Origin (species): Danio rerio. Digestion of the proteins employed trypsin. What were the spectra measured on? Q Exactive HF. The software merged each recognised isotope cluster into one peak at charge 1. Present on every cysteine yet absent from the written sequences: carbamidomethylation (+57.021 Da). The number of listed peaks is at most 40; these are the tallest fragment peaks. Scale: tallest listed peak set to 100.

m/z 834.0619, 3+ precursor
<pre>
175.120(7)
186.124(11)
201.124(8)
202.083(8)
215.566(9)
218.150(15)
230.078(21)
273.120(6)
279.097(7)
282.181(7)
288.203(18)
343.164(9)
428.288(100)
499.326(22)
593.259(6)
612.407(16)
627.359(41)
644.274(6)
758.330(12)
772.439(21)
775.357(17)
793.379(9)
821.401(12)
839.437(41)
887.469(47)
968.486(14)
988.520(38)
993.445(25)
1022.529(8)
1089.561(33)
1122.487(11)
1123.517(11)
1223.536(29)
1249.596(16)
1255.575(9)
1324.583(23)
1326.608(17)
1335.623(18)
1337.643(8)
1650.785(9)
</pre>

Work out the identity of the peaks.
- 201.12: y2-NH3
- 202.08: int(NS)
- 218.15: y2
- 230.08: int(DN)
- 273.12: int(SNA)
- 279.10: b2
- 282.18: int(LAP)
- 428.29: y4
- 499.33: y5
- 593.26: b5
- 612.41: y6
- 772.44: y7
- 775.36: b7-H2O
- 793.38: b7
- 887.47: y8
- 988.52: y9
- 1089.56: y10
- 1249.60: y11

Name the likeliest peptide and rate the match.
YDNSLTVVSNASCTTN[+0.9840]CLAPLAK 99%